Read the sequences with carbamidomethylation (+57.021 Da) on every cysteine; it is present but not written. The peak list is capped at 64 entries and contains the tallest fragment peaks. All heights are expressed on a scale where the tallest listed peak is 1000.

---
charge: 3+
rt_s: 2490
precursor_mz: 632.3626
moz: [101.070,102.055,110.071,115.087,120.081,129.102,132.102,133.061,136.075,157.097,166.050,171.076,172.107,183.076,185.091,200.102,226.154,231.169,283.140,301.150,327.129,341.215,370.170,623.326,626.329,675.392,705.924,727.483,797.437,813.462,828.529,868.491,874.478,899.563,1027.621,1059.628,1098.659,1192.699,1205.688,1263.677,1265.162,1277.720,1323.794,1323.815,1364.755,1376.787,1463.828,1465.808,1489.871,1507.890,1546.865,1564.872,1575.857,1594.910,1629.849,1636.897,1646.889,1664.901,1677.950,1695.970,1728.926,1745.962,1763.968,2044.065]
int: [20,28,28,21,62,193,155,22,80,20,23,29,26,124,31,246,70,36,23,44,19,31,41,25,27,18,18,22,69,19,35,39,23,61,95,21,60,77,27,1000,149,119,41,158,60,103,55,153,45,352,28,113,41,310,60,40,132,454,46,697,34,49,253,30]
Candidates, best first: {"AQTSPSPKAGAATGRIVAVI": "99%"}
Mods: none | Calculated mass: 1894.0636 Da | Precursor mass error: +1.2 ppm | Share of listed intensity explained: 58% | Cleavages seen: 13 of 19 | Neutral mass: 1894.066 Da
Fragment ions:
  101.070 Imm-Q
  132.102 y1
  157.097 int. SP-CO
  172.107 a2
  183.076 b2-NH3
  185.091 int. SP
  200.102 b2
  226.154 int. PK
  231.169 y2
  283.140 b3-H2O
  301.150 b3
  370.170 b4-H2O
  705.924 y15++
  727.483 y7
  797.437 b17++
  828.529 y8
  899.563 y9
  1027.621 y11
  1098.659 y12
  1323.815 y14
  1489.871 y16-H2O
  1507.890 y16
  1575.857 b17-H2O
  1594.910 y17
  1636.897 a18
  1646.889 b18-H2O
  1664.901 b18
  1677.950 y18-H2O
  1695.970 y18
  1745.962 b19-H2O
  1763.968 b19

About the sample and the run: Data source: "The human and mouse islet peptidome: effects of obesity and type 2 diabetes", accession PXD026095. Species listed for the study: Homo sapiens and Mus musculus. The spectra come from peptides that were not subjected to protease digestion. Mass spectrometer: Q Exactive.